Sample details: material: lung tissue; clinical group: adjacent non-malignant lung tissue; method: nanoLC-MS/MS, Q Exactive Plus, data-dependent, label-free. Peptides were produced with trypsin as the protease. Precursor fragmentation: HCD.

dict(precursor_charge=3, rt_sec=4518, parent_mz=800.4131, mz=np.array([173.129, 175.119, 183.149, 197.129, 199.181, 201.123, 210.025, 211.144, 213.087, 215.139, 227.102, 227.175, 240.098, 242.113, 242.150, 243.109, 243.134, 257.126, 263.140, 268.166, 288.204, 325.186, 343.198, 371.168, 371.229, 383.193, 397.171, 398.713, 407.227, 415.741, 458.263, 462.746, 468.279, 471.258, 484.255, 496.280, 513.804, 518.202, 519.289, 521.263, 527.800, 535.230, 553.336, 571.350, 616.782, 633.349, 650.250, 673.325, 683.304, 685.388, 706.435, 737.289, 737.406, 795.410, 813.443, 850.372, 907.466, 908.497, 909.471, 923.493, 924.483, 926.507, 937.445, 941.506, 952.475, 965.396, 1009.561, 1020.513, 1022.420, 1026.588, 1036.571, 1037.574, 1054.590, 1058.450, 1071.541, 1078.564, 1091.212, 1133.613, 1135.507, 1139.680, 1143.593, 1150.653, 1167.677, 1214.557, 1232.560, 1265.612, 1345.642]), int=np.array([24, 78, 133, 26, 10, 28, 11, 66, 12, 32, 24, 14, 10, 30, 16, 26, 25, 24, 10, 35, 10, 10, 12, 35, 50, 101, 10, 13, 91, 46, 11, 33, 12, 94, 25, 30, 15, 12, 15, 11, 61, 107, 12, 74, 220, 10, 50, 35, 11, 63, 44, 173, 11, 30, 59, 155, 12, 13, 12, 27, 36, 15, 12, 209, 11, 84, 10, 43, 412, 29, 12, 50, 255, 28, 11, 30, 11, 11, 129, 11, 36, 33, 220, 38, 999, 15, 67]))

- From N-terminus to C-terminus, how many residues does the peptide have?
  The peptide has 21 residues.

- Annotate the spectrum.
  - y11, 1232.560
- y9, 1022.420
- b9, 1054.590
- y11 2+, 616.782
- b10, 1167.677
- b8, 941.506
- y6, 737.289
- y7, 850.372
- int LP-CO, 183.149
- y10, 1135.507
- y4, 535.230
- int PLGN[Deamidated], 383.193
- b8 2+, 471.258
- b7 2+, 407.227
- y8, 965.396
- y1, 175.119
- b5, 571.350
- y12, 1345.642
- int LP, 211.144
- b6, 685.388
- b9 2+, 527.800
- b7, 813.443
- b3, 371.229
- y11-H2O, 1214.557
- b8-NH3, 924.483
- y12 2+, 673.325
- int PLG, 268.166
- int NQQ, 371.168
- b8-NH3 2+, 462.746
- b10-NH3, 1150.653
- int IE-CO, 215.139
- int PLGN[Deamidated]I, 496.280
- int SI, 201.123
- b8-H2O, 923.493
- int NQ, 243.109
- int INQQ, 484.255
- int IE, 243.134
- int SI-CO, 173.129
- int QQ, 257.126
- int QL, 242.150
- b9-NH3 2+, 519.289
- int LL, 227.175
- b7-NH3 2+, 398.713
- b5-H2O, 553.336
- b9-H2O, 1036.571
- b6 2+, 343.198
- y4-NH3, 518.202
- a10, 1139.680
- b4, 458.263
- int LL-CO, 199.181

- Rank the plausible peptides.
  KIESINQQLLPLGN[Deamidated]ISDNMDR 0.99

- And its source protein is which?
  Laminin subunit alpha-3 (LAMA3, Q16787), residues 2352 to 2372.

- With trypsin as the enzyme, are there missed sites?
  1 (after K1).

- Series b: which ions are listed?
  b3, b4, b5, b6, b7, b8, b9 and b10.

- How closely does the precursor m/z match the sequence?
  The m/z should be 800.4127 in theory, so the error is +0.5 ppm.